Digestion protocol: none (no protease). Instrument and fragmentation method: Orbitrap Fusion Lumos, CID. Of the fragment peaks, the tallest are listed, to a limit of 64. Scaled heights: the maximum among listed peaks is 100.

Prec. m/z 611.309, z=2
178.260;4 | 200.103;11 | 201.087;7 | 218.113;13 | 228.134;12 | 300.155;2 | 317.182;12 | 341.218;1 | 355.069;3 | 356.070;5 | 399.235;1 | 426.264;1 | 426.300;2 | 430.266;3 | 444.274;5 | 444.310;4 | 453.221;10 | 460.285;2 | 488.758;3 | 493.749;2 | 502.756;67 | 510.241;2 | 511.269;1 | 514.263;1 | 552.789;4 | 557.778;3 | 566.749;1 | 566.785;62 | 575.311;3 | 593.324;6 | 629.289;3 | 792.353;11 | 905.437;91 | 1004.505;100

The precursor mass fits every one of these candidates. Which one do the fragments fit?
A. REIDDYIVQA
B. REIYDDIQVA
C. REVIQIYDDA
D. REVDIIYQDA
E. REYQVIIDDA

Selected: A, REIDDYIVQA. Totals of matched b and y ions: 13 for A, 7 for B, 1 for C, 1 for D and 1 for E.

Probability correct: 0.99
Explained peaks:
b8: 1004.51
b7: 905.44
b8^2: 502.76
b9^2: 566.79
y2: 218.11
int VQ: 228.13
y3: 317.18
y2-H2O: 200.10
b6: 792.35
b7^2: 453.22
y2-NH3: 201.09
y5: 593.32
b5: 629.29
b9-H2O^2: 557.78
y4: 430.27
y3-NH3: 300.16
b8-H2O^2: 493.75
b4: 514.26
int IVQ: 341.22
b3: 399.24